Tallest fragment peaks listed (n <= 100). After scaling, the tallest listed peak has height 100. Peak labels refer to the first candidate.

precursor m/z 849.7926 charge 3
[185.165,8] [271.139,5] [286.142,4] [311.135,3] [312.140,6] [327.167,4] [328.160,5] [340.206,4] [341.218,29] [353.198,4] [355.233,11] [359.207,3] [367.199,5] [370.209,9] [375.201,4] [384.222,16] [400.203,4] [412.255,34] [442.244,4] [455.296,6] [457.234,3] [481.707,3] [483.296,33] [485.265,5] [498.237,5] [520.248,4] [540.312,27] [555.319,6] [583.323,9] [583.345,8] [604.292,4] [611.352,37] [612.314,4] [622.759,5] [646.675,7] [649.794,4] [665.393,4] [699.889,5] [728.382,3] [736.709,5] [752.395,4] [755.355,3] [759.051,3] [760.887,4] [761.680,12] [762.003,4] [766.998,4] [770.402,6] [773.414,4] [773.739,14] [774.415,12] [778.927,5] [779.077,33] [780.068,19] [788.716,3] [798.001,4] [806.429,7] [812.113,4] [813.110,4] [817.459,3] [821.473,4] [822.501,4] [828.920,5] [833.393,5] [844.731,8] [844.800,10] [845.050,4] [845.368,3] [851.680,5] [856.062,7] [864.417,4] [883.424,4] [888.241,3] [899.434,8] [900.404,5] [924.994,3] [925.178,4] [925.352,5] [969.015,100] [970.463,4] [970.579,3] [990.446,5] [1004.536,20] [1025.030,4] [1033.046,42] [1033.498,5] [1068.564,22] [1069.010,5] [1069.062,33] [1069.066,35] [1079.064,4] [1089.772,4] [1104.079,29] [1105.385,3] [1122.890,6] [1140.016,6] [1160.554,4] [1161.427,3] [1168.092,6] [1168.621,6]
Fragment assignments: 359.207 [y3], 699.889 [y13^2+], 728.382 [y14^2+], 806.429 [y16^2+], 969.015 [y19^2+], 1004.536 [y20^2+], 1033.046 [y21^2+], 1068.564 [y22^2+], 1104.079 [y23^2+], 1168.092 [y24^2+], 779.077 [y24^3+], 341.218 [b3], 412.255 [b4], 483.296 [b5], 540.312 [b6], 611.352 [b7], 821.473 [b9], 442.244 [y4-18], 185.165 [a2], 455.296 [a5], 271.139 [int(QAA)], 286.142 [int(IDG)], 328.160 [int(QAAG)], 370.209 [int(VQAA)], 1069.062 [y22^2+ M+1], 1069.066 [y22^2+ M+1]
Match: IVQAAGAPIDGVGFQGHLIVGSTPSR
Confidence: strong, 90%
Also possible: none
Chemical formula: C113H183N33O34
Backbone bonds with an ion: 11 of 25
Source protein: Beta-xylanase (CHGG_00030, Q2HIC4)
Protein positions: 209-234

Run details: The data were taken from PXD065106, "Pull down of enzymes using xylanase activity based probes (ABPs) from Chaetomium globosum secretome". The sample comes from Chaetomium globosum. Experimental condition: material: secretome; medium: Mandels medium with 10 g/L arabinoxylan; extract: streptavidin bead pull-down, tryptic digest. Protein digestion was performed with trypsin. The mass spectrometer was timsTOF HT.